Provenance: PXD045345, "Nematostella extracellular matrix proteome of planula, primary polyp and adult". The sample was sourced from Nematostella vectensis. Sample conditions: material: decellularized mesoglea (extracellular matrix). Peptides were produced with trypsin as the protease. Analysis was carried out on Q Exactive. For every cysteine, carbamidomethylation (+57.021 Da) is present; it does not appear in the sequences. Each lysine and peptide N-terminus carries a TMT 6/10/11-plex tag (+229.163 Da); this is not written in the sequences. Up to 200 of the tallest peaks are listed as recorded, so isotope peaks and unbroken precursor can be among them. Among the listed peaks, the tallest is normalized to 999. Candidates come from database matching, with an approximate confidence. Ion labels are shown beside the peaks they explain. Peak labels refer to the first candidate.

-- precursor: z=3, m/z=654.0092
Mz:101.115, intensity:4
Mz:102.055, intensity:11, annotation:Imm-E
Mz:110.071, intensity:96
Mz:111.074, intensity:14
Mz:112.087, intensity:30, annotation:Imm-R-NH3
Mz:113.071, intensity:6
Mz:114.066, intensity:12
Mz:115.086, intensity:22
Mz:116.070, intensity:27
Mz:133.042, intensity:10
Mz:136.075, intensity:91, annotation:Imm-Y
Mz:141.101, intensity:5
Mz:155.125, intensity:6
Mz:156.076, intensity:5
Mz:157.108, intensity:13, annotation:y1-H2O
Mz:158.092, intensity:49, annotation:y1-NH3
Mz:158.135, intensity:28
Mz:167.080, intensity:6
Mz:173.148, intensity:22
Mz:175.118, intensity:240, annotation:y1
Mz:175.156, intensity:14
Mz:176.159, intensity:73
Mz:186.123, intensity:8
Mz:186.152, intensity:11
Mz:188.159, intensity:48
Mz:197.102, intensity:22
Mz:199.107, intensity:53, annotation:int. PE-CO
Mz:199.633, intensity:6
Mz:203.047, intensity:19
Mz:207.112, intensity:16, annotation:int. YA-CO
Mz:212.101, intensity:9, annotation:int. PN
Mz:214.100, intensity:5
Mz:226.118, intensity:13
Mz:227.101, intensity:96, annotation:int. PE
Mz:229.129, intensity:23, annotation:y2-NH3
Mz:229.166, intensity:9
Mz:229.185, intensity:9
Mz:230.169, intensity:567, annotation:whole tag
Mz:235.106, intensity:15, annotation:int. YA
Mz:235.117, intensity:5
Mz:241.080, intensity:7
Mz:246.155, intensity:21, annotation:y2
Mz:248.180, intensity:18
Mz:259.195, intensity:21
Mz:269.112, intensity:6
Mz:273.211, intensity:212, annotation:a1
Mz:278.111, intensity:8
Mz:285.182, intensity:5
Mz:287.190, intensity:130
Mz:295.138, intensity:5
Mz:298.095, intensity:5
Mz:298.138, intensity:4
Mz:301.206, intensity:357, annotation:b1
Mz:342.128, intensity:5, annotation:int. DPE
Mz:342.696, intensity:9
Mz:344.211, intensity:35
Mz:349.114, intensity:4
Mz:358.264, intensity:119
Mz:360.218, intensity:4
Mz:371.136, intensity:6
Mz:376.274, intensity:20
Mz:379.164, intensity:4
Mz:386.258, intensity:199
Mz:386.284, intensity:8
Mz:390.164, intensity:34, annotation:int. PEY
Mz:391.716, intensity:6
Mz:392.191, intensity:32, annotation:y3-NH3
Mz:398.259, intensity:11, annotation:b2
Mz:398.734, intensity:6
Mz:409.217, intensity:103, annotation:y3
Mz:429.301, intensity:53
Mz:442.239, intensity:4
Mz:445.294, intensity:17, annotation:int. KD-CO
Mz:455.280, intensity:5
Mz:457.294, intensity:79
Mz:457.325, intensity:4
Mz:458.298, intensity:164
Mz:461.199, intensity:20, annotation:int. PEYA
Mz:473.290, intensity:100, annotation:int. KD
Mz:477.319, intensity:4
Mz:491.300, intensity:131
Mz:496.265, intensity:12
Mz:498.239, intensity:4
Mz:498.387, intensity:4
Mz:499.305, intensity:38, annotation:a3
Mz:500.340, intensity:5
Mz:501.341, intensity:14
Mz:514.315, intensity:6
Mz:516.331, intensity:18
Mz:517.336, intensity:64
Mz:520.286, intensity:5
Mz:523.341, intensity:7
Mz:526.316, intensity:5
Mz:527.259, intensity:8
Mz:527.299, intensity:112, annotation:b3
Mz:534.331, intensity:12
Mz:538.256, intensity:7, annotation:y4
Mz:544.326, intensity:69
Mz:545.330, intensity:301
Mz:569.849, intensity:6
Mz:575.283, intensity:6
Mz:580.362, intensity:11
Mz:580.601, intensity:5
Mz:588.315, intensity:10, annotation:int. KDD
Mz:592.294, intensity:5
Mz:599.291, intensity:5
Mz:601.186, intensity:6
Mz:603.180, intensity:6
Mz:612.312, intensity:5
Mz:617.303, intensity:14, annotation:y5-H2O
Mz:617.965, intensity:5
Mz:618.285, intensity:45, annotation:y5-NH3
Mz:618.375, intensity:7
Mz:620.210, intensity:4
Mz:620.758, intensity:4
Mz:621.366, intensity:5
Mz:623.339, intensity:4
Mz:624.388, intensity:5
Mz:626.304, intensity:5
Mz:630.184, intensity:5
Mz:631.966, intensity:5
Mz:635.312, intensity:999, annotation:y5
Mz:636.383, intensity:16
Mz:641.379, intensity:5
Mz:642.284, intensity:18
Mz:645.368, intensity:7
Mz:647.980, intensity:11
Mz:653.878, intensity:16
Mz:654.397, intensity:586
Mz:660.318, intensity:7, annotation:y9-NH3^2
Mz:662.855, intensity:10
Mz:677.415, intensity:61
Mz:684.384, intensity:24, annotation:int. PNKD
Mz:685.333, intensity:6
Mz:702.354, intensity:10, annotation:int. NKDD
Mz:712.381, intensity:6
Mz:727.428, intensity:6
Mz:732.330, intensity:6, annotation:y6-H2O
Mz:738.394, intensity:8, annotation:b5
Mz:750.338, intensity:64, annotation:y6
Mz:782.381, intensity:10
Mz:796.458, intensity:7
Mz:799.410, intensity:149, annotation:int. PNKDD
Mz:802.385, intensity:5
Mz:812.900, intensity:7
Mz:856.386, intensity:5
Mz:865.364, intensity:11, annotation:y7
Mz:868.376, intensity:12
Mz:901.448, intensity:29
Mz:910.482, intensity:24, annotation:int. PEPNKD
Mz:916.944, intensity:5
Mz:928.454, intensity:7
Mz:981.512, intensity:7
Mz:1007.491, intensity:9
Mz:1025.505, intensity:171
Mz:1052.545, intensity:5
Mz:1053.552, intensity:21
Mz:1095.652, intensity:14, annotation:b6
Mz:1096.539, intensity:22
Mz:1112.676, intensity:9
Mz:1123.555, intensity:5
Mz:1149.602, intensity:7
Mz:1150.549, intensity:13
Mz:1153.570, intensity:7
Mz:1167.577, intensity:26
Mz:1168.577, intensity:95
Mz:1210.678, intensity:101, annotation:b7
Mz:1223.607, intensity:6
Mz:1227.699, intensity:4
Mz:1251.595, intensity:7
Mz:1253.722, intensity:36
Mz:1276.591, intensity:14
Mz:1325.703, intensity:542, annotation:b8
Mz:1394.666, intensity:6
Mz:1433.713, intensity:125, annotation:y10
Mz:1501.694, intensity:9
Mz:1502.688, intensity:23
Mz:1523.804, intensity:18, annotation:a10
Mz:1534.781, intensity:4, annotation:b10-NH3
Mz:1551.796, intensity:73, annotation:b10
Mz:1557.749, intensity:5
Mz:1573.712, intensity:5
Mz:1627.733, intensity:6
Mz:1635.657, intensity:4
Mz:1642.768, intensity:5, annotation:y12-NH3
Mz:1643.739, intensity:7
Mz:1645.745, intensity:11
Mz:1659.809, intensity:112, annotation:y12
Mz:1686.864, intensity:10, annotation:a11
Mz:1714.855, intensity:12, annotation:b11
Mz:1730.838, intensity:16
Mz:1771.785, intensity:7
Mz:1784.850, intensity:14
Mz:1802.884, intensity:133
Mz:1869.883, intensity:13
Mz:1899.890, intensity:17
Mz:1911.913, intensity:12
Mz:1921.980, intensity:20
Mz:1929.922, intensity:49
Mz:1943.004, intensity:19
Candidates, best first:
1) APEPNKDDPEYAR | secure
Molecular formula: C80[13C]8H136N20[15N]2O28
Calculated mass: 1959.0104 Da
Share of listed intensity explained: 55%
Cleavages seen: 11 of 12
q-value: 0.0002
Organism: Nematostella vectensis
Measured neutral mass: 1959.006 Da